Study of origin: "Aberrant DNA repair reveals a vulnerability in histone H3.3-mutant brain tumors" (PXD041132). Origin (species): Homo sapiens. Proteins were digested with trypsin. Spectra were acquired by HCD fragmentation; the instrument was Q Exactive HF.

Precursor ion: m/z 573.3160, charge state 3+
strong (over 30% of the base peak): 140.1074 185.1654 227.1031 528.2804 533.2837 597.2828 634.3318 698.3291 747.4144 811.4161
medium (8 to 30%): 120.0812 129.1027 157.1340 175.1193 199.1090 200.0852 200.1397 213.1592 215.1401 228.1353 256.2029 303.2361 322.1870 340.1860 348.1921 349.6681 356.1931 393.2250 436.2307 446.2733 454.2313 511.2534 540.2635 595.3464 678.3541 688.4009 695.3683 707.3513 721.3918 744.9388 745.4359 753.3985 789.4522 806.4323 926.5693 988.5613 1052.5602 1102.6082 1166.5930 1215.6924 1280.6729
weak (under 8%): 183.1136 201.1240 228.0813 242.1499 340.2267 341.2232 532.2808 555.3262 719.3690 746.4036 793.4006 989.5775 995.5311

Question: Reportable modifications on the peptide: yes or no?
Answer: Yes. Reportable: propionylation on K8 and oxidation on M12.

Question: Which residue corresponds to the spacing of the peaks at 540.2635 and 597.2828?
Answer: Observed 57.0193, residue mass 57.0215, matched to glycine (G).

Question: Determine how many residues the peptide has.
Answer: It contains 15 residues.

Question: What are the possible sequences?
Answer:
  VIPELNGK[Propionyl]LTGM[Oxidation]AFR, fairly high

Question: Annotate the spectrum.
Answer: y1 175.1193; y2 322.1870; y3 393.2250; y4 540.2635; y5 597.2828; y6 698.3291; y6(2+) 349.6681; y7 811.4161; y8 995.5311; y9 1052.5602; y10 1166.5930; y13(2+) 753.3985; b2 213.1592; y5-CH4SO 533.2837; y6-CH4SO 634.3318; y7-CH4SO 747.4144; y7-H2O 793.4006; y9-CH4SO 988.5613; y10-CH4SO 1102.6082; y11-CH4SO 1215.6924; y13-CH4SO(2+) 721.3918; a2 185.1654; int(IPE) 340.1860; int(NGK[Propionyl]) 356.1931; int(PELN) 454.2313; int(PELNG) 511.2534; int(PELNGK[Propionyl]) 695.3683; F immonium 120.0812